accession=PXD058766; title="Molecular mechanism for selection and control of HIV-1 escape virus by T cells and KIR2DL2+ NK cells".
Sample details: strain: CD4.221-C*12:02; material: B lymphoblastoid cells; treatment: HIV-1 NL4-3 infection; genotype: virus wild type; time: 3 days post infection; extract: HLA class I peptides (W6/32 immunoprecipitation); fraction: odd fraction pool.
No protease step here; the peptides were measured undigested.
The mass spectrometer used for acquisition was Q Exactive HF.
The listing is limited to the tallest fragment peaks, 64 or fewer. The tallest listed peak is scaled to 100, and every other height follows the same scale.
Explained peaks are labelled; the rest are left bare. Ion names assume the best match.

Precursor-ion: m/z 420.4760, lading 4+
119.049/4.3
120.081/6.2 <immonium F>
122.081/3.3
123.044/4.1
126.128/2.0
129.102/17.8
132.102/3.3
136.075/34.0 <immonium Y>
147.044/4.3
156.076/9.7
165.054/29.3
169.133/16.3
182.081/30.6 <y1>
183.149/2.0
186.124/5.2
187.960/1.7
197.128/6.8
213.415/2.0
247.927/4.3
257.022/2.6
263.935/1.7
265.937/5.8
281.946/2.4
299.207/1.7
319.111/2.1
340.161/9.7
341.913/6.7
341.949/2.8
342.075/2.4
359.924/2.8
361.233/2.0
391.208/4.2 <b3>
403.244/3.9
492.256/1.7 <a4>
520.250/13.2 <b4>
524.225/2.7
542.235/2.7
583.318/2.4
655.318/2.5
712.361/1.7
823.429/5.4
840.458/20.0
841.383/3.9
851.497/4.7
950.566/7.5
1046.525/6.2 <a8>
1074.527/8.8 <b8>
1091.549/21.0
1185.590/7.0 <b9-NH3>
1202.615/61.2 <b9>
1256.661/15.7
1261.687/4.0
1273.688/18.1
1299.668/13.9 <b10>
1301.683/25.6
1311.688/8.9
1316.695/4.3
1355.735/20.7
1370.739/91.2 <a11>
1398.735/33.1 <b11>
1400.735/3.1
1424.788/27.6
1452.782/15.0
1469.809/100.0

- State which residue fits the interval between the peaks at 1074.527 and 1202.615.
  A difference of 128.088 is observed; it matches lysine (K), residue mass 128.095.

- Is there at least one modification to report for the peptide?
  No, there is none to report.

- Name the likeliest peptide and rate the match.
  RSFEHRNFKPVVY (prob. 99%)